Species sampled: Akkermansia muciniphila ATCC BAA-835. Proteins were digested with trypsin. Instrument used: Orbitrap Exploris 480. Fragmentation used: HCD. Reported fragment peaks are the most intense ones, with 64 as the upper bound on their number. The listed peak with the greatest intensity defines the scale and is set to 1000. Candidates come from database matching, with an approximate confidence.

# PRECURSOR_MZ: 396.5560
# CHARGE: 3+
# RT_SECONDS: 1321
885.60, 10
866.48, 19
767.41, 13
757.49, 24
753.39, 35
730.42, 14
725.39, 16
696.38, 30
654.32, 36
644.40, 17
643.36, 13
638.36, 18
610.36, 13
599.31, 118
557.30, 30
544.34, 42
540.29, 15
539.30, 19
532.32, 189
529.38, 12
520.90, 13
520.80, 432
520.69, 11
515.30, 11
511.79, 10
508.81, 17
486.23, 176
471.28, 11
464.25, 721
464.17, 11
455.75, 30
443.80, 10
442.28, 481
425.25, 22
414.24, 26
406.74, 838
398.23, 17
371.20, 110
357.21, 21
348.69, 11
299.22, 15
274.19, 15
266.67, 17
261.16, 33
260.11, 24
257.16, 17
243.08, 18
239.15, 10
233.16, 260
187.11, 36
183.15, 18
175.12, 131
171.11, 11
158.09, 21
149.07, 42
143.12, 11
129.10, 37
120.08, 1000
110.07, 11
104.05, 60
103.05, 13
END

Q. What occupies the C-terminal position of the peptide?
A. Arginine [R].

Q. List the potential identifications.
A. FLDVRDPAVR (almost certain)

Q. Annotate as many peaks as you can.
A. 175.12 -> y1, 274.19 -> y2, 442.28 -> y4, 557.30 -> y5, 357.21 -> y6++, 406.74 -> y7++, 464.25 -> y8++, 520.80 -> y9++, 261.16 -> b2, 158.09 -> y1-NH3, 257.16 -> y2-NH3, 425.25 -> y4-NH3, 539.30 -> y5-H2O, 696.38 -> y6-NH3, 348.69 -> y6-NH3++, 398.23 -> y7-NH3++, 455.75 -> y8-NH3++, 511.79 -> y9-H2O++, 233.16 -> a2, 143.12 -> AV-CO internal, 171.11 -> AV internal, 371.20 -> DVR internal, 486.23 -> DVRD internal, 120.08 -> F immonium

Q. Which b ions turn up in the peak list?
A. b2.